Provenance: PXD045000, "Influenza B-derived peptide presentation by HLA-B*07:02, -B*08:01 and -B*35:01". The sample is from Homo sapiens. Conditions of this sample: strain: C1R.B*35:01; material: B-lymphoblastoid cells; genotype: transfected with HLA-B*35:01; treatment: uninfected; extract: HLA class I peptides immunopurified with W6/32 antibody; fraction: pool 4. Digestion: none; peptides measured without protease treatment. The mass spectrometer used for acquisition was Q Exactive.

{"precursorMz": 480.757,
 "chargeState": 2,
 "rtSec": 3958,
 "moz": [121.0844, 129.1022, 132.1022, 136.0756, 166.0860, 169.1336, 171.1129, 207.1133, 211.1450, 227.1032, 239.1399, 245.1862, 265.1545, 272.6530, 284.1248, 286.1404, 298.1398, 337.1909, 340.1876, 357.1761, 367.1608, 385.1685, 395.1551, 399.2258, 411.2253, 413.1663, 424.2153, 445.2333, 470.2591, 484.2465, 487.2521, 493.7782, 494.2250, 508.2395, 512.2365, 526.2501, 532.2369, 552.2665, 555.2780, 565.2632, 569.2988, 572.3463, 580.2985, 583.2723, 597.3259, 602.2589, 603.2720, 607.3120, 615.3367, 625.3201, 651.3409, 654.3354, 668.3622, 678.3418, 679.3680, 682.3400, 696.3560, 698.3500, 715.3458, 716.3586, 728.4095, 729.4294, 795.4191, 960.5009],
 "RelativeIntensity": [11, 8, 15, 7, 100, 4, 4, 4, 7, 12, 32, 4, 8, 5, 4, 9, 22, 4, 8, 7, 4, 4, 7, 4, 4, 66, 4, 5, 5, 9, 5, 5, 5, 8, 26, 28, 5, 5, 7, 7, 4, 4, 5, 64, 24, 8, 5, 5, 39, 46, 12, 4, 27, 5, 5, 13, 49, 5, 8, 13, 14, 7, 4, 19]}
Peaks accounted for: y1 at 166.0860; y2 at 265.1545; b2 at 211.1450; b3 at 340.1876; b4 at 411.2253; b5 at 526.2501; b6 at 625.3201; b7 at 696.3560; b8 at 795.4191; b5-H2O at 508.2395; b6-H2O at 607.3120; b7-H2O at 678.3418; a6 at 597.3259; a7 at 668.3622; precursor at 960.5009; ADV internal at 286.1404; PEA internal at 298.1398; ADVA internal at 357.1761; PEAD internal at 413.1663; PEADV internal at 512.2365; PEADVA internal at 583.2723
Peptide: LPEADVAVF
Assignment confidence: confident, 99%
Not ruled out: none in contention
PTMs: none
Theoretical neutral mass: 959.4964 Da
Bonds covered: 7 of 8
Source protein: Telomerase protein component 1 (TEP1, Q99973)
Species: Homo sapiens